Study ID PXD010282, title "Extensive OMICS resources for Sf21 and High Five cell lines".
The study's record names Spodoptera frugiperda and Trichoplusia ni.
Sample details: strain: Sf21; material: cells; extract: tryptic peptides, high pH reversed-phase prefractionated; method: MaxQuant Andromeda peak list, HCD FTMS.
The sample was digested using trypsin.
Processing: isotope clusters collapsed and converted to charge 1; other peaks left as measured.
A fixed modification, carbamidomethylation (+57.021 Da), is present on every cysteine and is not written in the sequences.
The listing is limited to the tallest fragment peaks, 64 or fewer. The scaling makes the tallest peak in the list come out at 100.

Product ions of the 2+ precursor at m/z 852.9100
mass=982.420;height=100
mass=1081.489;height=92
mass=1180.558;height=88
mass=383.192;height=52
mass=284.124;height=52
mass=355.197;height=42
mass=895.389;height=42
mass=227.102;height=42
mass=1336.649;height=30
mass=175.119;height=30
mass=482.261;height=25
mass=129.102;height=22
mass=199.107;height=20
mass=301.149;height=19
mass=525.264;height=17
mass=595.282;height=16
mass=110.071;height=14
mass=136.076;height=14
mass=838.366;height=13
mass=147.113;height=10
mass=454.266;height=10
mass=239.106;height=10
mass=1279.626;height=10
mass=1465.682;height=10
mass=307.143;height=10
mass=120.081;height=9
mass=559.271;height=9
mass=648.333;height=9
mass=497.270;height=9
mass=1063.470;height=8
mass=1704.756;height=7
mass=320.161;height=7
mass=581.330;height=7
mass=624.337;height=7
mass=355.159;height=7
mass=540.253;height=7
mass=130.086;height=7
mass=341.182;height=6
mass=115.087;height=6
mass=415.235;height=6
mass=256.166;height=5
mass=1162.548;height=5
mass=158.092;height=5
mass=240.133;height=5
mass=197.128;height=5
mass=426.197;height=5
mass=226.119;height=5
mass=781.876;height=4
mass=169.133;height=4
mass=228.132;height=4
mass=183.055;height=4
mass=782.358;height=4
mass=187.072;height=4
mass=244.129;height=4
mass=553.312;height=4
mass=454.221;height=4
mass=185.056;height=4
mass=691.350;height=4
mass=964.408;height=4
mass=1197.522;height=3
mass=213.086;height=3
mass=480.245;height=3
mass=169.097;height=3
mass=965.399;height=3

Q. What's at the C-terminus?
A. R (arginine).

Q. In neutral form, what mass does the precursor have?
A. Mass (neutral) 1703.805 Da, computed as (m/z − 1.00728) × 2.

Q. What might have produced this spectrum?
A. AAPEGVVVSGGGEGSFER
How sure: confident, 99%

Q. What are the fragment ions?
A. 175.119 -> y1, 595.282 -> y5, 838.366 -> y8, 895.389 -> y9, 982.420 -> y10, 1081.489 -> y11, 1180.558 -> y12, 1279.626 -> y13, 1336.649 -> y14, 1465.682 -> y15, 781.876 -> y16++, 240.133 -> b3, 426.197 -> b5, 525.264 -> b6, 624.337 -> b7, 158.092 -> y1-NH3, 964.408 -> y10-H2O, 965.399 -> y10-NH3, 1063.470 -> y11-H2O, 1162.548 -> y12-H2O, 115.087 -> a2, 497.270 -> a6, 169.097 -> internal-AP, 187.072 -> internal-EG, 199.107 -> internal-PE-CO, 226.119 -> internal-VSG-H2O, 227.102 -> internal-PE, 244.129 -> internal-VSG, 256.166 -> internal-GVV, 284.124 -> internal-PEG, 301.149 -> internal-VSGG, 355.159 -> internal-APEG, 383.192 -> internal-PEGV, 482.261 -> internal-PEGVV, 581.330 -> internal-PEGVVV, 120.081 -> imm. F

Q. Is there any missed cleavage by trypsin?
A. No site was missed.

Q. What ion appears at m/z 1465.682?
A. That's y15 at m/z 1465.682, in other words the last 15 residues (EGVVVSGGGEGSFER), charge 1+.